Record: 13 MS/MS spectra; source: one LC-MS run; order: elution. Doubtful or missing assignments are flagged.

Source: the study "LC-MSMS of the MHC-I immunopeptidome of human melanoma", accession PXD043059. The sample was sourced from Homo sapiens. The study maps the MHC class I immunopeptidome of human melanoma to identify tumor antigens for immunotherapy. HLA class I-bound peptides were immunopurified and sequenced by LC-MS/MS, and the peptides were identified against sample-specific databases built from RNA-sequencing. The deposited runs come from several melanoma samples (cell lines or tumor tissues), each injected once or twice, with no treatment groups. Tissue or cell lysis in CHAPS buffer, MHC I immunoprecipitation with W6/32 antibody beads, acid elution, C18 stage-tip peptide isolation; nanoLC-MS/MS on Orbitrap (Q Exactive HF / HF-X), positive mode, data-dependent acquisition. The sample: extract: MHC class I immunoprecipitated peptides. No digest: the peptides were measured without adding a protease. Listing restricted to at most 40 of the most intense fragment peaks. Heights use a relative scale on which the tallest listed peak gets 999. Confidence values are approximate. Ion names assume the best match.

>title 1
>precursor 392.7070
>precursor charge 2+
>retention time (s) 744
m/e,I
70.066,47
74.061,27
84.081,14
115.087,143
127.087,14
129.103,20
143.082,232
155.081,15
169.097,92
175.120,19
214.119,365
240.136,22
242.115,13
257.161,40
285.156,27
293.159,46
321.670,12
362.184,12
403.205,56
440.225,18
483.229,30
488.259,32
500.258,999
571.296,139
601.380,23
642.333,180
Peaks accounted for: 175.12 y1 +R | 403.21 y4 +GNG | 500.26 y5 +P | 571.30 y6 +A | 642.33 y7 +A | 321.67 y7^2 | 143.08 b2 +AA | 214.12 b3 +A | 285.16 b4 +A | 483.23 y5-17 | 115.09 a2 | 257.16 a4 | 127.09 int. PG-28 | 155.08 int. PG | 169.10 int. AP | 240.14 int. AAP | 70.07 Imm-P
Peptide: AAAAPGNGR - 0.99
Modifications: none; Explained intensity: 92%; Bonds covered: 5 of 8

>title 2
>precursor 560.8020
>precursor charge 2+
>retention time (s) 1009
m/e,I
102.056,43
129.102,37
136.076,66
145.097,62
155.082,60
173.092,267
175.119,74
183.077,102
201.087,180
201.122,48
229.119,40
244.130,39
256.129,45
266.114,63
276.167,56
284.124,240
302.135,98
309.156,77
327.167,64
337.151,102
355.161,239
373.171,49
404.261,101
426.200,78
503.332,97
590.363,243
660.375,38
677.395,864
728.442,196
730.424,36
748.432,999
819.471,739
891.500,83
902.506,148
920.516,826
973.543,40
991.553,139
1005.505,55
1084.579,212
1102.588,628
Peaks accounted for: 175.12 y1 +R | 276.17 y2 +T | 404.26 y3 +K | 503.33 y4 +V | 590.36 y5 +S | 677.40 y6 +S | 748.43 y7 +A | 819.47 y8 +A | 920.52 y9 +T | 991.55 y10 +A | 201.09 b2 +EA | 302.14 b3 +T | 373.17 b4 +A | 730.42 y7-18 | 902.51 y9-18 | 973.54 y10-18 | 183.08 b2-18 | 284.12 b3-18 | 355.16 b4-18 | 426.20 b5-18 | 102.06 a1 | 173.09 a2 | 244.13 int. ATA
Peptide: EATAASSVKTR - 0.99
Modifications: none; Explained intensity: 75%; Bonds covered: 10 of 10

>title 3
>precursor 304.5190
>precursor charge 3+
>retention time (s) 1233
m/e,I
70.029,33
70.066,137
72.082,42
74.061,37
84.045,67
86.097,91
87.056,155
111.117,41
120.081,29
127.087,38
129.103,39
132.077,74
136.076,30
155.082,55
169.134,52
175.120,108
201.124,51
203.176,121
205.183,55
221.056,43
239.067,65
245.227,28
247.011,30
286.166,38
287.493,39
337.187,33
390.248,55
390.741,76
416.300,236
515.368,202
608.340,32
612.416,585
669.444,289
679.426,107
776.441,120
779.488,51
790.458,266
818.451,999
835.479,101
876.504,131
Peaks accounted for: 175.12 y1 +R | 416.30 y3 +IK | 515.37 y4 +V | 612.42 y5 +P | 669.44 y6 +G | 390.74 y7-17^2 | 87.06 a1 | 127.09 int. GP-28 | 155.08 int. GP | 70.07 Imm-P | 72.08 Imm-V | 84.05 Imm-Q-17 | 86.10 Imm-L/I
Peptide: NQGPVIKR - 0.98
Modifications: none; Explained intensity: 44%; Bonds covered: 5 of 7

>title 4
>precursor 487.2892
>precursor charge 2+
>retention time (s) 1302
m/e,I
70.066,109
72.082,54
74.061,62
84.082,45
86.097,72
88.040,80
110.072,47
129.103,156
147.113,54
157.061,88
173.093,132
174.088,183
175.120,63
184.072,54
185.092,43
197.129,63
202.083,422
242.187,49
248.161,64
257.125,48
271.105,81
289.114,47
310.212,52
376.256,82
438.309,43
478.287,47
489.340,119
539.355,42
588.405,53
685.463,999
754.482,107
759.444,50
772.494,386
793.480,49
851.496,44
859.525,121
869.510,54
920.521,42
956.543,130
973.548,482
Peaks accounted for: 147.11 y1 +K | 248.16 y2 +T | 376.26 y3 +K | 489.34 y4 +L | 588.41 y5 +V | 685.46 y6 +P | 772.49 y7 +S | 859.53 y8 +S | 202.08 b2 +NS | 289.11 b3 +S | 129.10 y1-18 | 754.48 y7-18 | 184.07 b2-18 | 271.11 b3-18 | 174.09 a2 | 478.29 parent-18^2 | 185.09 int. SP | 197.13 int. PV | 242.19 int. LK | 310.21 int. PVL | 438.31 int. PVLK | 539.36 int. PVLKT | 70.07 Imm-P | 72.08 Imm-V | 74.06 Imm-T | 84.08 Imm-K-17 | 86.10 Imm-L/I
Peptide: NSSPVLKTK - 0.99
Modifications: none; Explained intensity: 73%; Bonds covered: 8 of 8

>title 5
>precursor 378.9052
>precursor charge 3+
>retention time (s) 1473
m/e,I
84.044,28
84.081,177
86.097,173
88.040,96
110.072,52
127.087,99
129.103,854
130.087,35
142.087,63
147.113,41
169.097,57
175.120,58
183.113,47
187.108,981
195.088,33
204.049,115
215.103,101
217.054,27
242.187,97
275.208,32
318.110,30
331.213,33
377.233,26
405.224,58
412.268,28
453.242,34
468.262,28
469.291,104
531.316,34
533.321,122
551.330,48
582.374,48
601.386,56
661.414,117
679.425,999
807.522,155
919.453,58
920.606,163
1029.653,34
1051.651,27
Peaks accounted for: 147.11 y1 +K | 275.21 y2 +K | 412.27 y3 +H | 469.29 y4 +G | 582.37 y5 +L | 679.43 y6 +P | 807.52 y7 +K | 920.61 y8 +L | 215.10 b2 +DV | 129.10 y1-18 | 130.09 y1-17 | 88.04 a1 | 187.11 a2 | 195.09 int. GH | 242.19 int. LK | 405.22 int. PLGH | 533.32 int. PLGHK | 84.08 Imm-K-17 | 86.10 Imm-L/I | 110.07 Imm-H
Peptide: DVLKPLGHKK - 0.99
Modifications: none; Explained intensity: 81%; Bonds covered: 8 of 9

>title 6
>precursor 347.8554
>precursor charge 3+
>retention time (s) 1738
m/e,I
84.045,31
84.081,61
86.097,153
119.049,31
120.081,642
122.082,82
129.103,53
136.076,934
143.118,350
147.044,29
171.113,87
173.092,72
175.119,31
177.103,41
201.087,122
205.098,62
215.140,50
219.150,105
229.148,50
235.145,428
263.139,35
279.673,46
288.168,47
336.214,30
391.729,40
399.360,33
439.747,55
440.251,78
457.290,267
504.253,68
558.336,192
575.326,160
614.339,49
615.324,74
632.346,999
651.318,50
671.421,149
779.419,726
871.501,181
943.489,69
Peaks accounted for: 575.33 y5 | 288.17 y5^2 | 632.35 y6 +G | 779.42 y7 +F | 439.75 y8^2 +V | 263.14 b2 +YV | 129.10 y1-18 | 614.34 y6-18 | 615.32 y6-17 | 235.15 a2 | 177.10 int. FG-28 | 205.10 int. FG | 84.05 Imm-Q-17 | 84.08 Imm-K-17 | 120.08 Imm-F | 136.08 Imm-Y
Peptide: YVFGGQRSK - 0.95
Modifications: none; Explained intensity: 65%; Bonds covered: 4 of 8

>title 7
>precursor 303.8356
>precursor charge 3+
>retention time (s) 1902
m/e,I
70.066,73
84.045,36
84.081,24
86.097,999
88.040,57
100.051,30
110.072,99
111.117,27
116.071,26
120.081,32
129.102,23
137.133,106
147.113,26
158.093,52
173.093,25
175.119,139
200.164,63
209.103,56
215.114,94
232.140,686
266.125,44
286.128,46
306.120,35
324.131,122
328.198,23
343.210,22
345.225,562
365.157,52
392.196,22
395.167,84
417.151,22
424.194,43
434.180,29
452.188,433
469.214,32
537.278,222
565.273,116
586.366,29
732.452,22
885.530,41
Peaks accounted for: 175.12 y1 +R | 232.14 y2 +G | 345.23 y3 +I | 586.37 y6 +AGI | 324.13 b3 +DAH | 395.17 b4 +A | 452.19 b5 +G | 565.27 b6 +I | 158.09 y1-17 | 215.11 y2-17 | 328.20 y3-17 | 306.12 b3-18 | 434.18 b5-18 | 88.04 a1 | 424.19 a5 | 537.28 a6 | 209.10 int. AH | 266.13 int. HAG | 86.10 Imm-L/I | 110.07 Imm-H
Peptide: DAHAGIIGR - 0.99
Modifications: none; Explained intensity: 84%; Bonds covered: 6 of 8

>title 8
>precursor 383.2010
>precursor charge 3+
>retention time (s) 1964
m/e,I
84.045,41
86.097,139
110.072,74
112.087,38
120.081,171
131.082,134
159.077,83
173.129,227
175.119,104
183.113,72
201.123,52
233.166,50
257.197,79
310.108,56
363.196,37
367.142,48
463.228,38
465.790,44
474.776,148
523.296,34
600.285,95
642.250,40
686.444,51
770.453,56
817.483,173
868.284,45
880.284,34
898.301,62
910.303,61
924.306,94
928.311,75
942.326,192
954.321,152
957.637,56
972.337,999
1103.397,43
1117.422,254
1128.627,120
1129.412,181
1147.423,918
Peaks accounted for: 175.12 y1 +R | 463.23 y4 +SNS | 600.29 y5 +H | 201.12 b2 +TV | 183.11 b2-18 | 173.13 a2 | 110.07 Imm-H | 112.09 Imm-R-17 | 120.08 Imm-F
Peptide: TVFTVHSNSR - 0.90
Modifications: none; Explained intensity: 16%; Bonds covered: 4 of 9

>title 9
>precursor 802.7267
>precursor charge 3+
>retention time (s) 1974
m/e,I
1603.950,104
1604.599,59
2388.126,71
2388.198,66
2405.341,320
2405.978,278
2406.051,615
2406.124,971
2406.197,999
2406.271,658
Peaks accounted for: -
Peptide: GPGTASRPSSSRSYVTTSTRTYS - 0.60

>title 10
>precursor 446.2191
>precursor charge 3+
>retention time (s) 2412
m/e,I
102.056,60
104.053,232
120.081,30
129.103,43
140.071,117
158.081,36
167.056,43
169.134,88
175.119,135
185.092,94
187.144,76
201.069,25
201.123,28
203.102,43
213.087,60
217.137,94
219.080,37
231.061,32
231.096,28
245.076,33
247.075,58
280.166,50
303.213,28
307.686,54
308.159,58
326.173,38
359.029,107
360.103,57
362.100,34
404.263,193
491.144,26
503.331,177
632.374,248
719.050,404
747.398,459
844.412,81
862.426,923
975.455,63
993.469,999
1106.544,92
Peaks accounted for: 175.12 y1 +R | 303.21 y2 +K | 404.26 y3 +T | 503.33 y4 +V | 632.37 y5 +E | 747.40 y6 +D | 862.43 y7 +D | 993.47 y8 +M | 1106.54 y9 +I | 231.10 b2 +ET | 307.69 y5-18^2 | 844.41 y7-18 | 975.46 y8-18 | 213.09 b2-18 | 326.17 b3-18 | 102.06 a1 | 203.10 a2 | 201.12 int. VT | 219.08 int. MD-28 | 231.06 int. DD | 245.08 int. DE | 247.08 int. MD | 360.10 int. DDE | 362.10 int. MDD | 491.14 int. MDDE | 104.05 Imm-M
Peptide: ETIMDDEVTKR - 0.99
Modifications: none; Explained intensity: 77%; Bonds covered: 9 of 10

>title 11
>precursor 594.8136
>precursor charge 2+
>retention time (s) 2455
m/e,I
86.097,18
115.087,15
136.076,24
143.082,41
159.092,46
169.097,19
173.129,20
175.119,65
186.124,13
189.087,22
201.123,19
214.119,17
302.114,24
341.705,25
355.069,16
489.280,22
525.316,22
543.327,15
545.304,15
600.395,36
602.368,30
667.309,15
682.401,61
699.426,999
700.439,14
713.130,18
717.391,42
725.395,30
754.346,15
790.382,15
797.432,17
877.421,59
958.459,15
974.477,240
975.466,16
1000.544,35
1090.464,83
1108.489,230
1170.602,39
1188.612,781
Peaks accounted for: 175.12 y1 +R | 602.37 y5 | 699.43 y6 +P | 1000.54 y8 +WD | 189.09 b2 +ST | 682.40 y6-17 | 341.71 y6-17^2 | 797.43 y7-17 | 1188.61 parent | 169.10 int. PA | 173.13 int. TV-28 | 201.12 int. TV | 302.11 int. WD | 525.32 int. PATVR | 159.09 Imm-W
Peptide: STWDPATVRR - 0.80

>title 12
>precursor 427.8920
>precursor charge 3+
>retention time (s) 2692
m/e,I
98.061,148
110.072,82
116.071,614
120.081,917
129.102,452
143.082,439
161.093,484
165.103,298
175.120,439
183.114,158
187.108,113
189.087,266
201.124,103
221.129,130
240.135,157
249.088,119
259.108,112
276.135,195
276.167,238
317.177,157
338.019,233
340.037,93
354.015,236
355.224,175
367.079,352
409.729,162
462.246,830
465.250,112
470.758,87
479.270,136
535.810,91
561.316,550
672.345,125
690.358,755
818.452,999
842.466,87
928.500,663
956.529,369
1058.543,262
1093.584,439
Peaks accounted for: 175.12 y1 +R | 276.17 y2 +T | 462.25 y3 +W | 561.32 y4 +V | 690.36 y5 +E | 818.45 y6 +K | 409.73 y6^2 | 1093.58 y8 +FQ | 189.09 b2 +ST | 672.35 y5-18 | 928.50 y7-18 | 465.25 y7-17^2 | 161.09 a2 | 276.14 int. FQ | 120.08 Imm-F
Peptide: STFQKEVWTR - 0.99
Modifications: none; Explained intensity: 58%; Bonds covered: 7 of 9

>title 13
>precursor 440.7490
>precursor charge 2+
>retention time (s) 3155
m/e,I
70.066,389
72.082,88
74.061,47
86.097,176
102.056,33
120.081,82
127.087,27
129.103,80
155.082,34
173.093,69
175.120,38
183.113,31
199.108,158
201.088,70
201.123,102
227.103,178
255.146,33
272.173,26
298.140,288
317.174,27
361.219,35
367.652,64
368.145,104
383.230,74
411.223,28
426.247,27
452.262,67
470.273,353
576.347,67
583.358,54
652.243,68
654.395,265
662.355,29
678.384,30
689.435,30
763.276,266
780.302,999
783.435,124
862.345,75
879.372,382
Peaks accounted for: 175.12 y1 +R | 272.17 y2 +P | 470.27 y4 +PT | 583.36 y5 +I | 654.40 y6 +A | 783.44 y7 +E | 227.10 b2 +PE | 298.14 b3 +A | 411.22 b4 +I | 255.15 y2-17 | 452.26 y4-18 | 199.11 a2 | 383.23 a4 | 173.09 int. EA-28 | 201.09 int. EA | 70.07 Imm-P | 74.06 Imm-T | 86.10 Imm-L/I | 102.06 Imm-E
Peptide: PEAIPTPR - 0.99
Modifications: none; Explained intensity: 48%; Bonds covered: 6 of 7